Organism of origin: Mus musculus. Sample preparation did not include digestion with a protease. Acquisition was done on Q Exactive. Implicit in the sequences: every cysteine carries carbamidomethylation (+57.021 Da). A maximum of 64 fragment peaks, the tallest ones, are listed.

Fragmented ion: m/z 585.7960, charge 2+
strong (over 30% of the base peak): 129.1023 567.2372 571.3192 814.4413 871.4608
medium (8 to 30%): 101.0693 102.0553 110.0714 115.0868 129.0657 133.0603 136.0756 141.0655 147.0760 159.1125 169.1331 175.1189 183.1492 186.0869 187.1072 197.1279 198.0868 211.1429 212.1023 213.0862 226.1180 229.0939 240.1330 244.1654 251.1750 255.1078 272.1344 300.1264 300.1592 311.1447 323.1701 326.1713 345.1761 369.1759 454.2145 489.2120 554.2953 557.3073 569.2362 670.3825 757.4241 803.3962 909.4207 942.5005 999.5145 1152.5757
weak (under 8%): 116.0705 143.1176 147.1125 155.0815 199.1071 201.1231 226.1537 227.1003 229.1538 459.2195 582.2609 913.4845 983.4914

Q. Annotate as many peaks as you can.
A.
m/z 175.1189: y1 +R
m/z 571.3192: y5
m/z 670.3825: y6 +V
m/z 757.4241: y7 +S
m/z 814.4413: y8 +G
m/z 871.4608: y9 +G
m/z 942.5005: y10 +A
m/z 999.5145: y11 +G
m/z 229.0939: b4
m/z 300.1264: b5 +A
m/z 554.2953: y5-NH3
m/z 582.2609: b9-H2O
m/z 272.1344: a5
m/z 186.0869: internal GGA
m/z 102.0553: Imm-E

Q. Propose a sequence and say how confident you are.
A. GGGGAGGSVPGIER
Certainty: 0.99
Close rivals: none close

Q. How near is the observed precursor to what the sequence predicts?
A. Using the theoretical m/z of 585.7967, one obtains an error of -1.2 ppm.

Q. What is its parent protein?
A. Heterogeneous nuclear ribonucleoprotein M (Hnrnpm, Q9D0E1), residues 389 to 402.

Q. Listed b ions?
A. b4 and b5.